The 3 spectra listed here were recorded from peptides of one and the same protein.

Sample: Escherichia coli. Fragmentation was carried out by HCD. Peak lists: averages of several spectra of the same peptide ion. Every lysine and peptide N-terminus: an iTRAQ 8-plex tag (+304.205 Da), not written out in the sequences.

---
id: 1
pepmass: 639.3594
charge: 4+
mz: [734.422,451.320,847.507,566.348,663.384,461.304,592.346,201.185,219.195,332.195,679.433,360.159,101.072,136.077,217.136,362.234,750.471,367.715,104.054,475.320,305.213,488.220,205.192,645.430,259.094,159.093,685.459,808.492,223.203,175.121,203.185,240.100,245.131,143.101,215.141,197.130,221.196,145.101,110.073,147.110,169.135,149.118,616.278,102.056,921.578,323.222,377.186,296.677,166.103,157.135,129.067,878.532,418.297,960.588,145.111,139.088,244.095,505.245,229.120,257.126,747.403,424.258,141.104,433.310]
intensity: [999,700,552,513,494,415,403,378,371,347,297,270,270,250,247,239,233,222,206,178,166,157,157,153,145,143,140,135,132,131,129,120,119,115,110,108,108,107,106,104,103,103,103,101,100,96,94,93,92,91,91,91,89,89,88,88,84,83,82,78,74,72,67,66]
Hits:
* GVMAALLTPFDQQQALDK	secure, 99%
Peak labels: 734.42 b5, 451.32 y1, 847.51 b6, 566.35 y2, 663.38 b4, 461.30 b2, 592.35 b3, 679.43 y3, 360.16 int. PFD, 101.07 imm(Q), 217.14 int. PF-28, 362.23 b1, 750.47 y4, 104.05 imm(M), 305.21 cleaved tag, 488.22 int. PFDQ, 245.13 int. PF, 215.14 int. LT, 197.13 int. LT-18, 616.28 int. PFDQQ, 878.53 y5, 960.59 b7, 244.10 int. DQ, 229.12 int. LD, 257.13 int. QQ, 747.40 y10^2, 433.31 a2

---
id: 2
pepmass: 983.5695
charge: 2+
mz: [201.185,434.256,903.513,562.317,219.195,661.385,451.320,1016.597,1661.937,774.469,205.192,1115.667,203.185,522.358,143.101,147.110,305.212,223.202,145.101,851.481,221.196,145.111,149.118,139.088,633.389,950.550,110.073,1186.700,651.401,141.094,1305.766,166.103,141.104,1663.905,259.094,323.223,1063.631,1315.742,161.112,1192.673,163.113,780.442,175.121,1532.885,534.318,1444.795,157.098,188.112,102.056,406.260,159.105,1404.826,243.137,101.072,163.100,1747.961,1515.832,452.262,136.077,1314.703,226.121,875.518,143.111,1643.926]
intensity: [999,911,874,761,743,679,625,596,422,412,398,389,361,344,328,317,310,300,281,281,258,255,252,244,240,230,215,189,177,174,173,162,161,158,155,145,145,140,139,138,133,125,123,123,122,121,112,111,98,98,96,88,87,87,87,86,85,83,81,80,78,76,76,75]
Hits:
* EQVLEIVAEEAK	secure, 99%
Peak labels: 434.26 b1, 903.51 b5, 562.32 b2, 661.39 b3, 451.32 y1, 1016.60 b6, 774.47 b4, 1115.67 b7, 522.36 y2, 305.21 cleaved tag, 851.48 y5, 633.39 a3, 950.55 y6, 1186.70 b8, 651.40 y3, 1305.77 y9, 259.09 int. EE, 1063.63 y7, 1315.74 b9, 1192.67 y8, 780.44 y4, 1532.89 y11, 534.32 a2, 1444.80 b10, 102.06 imm(E), 406.26 a1, 1404.83 y10, 243.14 int. LE, 101.07 imm(Q), 1515.83 b11, 875.52 a5

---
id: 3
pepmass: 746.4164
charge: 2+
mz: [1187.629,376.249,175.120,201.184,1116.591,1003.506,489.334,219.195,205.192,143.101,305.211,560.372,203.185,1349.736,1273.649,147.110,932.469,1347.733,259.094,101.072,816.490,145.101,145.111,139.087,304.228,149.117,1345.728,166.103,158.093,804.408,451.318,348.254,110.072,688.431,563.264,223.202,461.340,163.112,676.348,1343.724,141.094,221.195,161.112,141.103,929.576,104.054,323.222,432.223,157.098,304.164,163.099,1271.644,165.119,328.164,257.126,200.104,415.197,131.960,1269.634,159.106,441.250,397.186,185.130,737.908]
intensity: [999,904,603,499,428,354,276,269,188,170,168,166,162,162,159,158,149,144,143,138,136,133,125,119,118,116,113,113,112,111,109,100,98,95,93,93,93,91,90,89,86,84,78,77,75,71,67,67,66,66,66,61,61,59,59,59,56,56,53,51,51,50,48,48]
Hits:
* ALAQQLMQER	secure, 99%
Peak labels: 376.25 b1, 175.12 y1, 1116.59 y9, 1003.51 y8, 489.33 b2, 305.21 cleaved tag, 560.37 b3, 932.47 y7, 101.07 imm(Q), 816.49 b5, 158.09 y1-17, 804.41 y6, 348.25 a1, 688.43 b4, 563.26 y4, 461.34 a2, 676.35 y5, 929.58 b6, 104.05 imm(M), 432.22 y3, 304.16 y2, 328.16 int. AQQ, 257.13 int. QQ, 200.10 int. AQ, 415.20 y3-17, 441.25 int. LAQQ, 185.13 int. LA, 737.91 precursor-17^2

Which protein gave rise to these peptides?
N-acetylneuraminate lyase (nanA, P0A6L4).

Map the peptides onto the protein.
GVMAALLTPFDQQQALDK (7-24), EQVLEIVAEEAK (60-71), ALAQQLMQER (287-296).

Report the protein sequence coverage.
Covered residues: 40/297 (13%).